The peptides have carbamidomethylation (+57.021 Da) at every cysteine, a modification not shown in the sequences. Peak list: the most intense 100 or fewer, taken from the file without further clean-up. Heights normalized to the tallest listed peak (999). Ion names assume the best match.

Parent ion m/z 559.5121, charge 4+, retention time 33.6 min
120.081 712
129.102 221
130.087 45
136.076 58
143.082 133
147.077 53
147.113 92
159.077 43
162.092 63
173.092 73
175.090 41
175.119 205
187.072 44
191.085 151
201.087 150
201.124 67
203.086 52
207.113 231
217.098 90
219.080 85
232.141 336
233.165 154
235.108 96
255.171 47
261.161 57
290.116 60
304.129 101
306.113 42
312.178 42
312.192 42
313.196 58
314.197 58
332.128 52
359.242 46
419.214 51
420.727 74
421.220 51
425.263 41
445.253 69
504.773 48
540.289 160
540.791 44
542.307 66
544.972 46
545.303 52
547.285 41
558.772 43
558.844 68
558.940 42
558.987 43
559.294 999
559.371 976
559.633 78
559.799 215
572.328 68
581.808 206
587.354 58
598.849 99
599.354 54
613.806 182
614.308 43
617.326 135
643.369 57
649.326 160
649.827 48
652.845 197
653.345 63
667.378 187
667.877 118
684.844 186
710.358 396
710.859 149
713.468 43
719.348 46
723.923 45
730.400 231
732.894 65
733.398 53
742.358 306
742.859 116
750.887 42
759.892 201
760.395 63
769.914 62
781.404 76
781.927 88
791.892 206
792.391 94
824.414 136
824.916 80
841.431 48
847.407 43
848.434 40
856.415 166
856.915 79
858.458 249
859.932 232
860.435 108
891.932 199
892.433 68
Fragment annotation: 175.119 y1, 232.141 y2, 547.285 y5, 504.773 y9++, 540.289 y10++, 613.806 y11++, 649.326 y12++, 684.844 y13++, 742.358 y14++, 791.892 y15++, 856.415 y16++, 891.932 y17++, 235.108 b2, 581.808 y11-CH4SO++, 617.326 y12-CH4SO++, 652.845 y13-CH4SO++, 710.358 y14-CH4SO++, 759.892 y15-CH4SO++, 824.414 y16-CH4SO++, 847.407 y16-H2O++, 859.932 y17-CH4SO++, 217.098 b2-H2O, 304.129 b3-H2O, 207.113 a2, 290.116 internal SMA, 306.113 internal SSM, 332.128 internal MAE, 120.081 Imm-F, 540.791 y10++ isotope, 614.308 y11++ isotope, 649.827 y12++ isotope, 653.345 y13-CH4SO++ isotope, 710.859 y14-CH4SO++ isotope, 742.859 y14++ isotope, 760.395 y15-CH4SO++ isotope, 792.391 y15++ isotope, 824.916 y16-CH4SO++ isotope, 856.915 y16++ isotope, 860.435 y17-CH4SO++ isotope, 892.433 y17++ isotope
Likeliest peptide: FSSMAEVDAAM[+15.9949]AARPHSIDGR
Conf.: 0.99
Modifications: oxidation on M11 | Elemental formula: C92H147N29O32S2 | Monoisotopic mass: 2234.0208 Da | Precursor mass error: -0.7 ppm | Explained intensity: 48% | Cleavages seen: 13 of 20 | Protein match: Heterogeneous nuclear ribonucleoproteins A2/B1 (HNRNPA2B1, P22626) | Species: Homo sapiens | Residues the ladder does not order: F1-S2, S3-M4, A13-H16, S17-D19

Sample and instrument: Sample organism: Homo sapiens. The sample: clinical group: histologically normal; time: adult; material: natural killer cells; extract: basic reversed-phase peptide fractionation; method: basic reversed-phase fractionation, LTQ Orbitrap Elite; fraction: 04. Fragment ions were generated by HCD.